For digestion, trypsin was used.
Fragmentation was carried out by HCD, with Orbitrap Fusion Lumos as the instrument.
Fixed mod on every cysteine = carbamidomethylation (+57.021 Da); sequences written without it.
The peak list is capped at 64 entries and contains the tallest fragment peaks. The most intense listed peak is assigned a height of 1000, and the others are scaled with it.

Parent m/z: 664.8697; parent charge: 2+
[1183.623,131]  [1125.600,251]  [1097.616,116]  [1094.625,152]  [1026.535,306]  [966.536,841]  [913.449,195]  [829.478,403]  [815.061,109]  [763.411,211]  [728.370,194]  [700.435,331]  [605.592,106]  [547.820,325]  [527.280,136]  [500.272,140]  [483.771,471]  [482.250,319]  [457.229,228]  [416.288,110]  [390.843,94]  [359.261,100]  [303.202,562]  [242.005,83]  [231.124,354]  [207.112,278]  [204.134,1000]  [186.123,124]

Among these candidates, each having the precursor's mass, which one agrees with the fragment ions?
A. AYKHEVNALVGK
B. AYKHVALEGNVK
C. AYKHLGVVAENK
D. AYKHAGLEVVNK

A.

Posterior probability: 0.99
Ions assigned:
186.12  y2-H2O+
204.13  y2+
207.11  a2+
303.20  y3+
416.29  y4+
457.23  b8++
482.25  b4-H2O+
483.77  y9++
547.82  y10++
700.44  y7+
728.37  b6+
829.48  y8+
913.45  b8+
966.54  y9+
1026.54  b9+
1094.63  y10+
1097.62  a10+
1125.60  b10+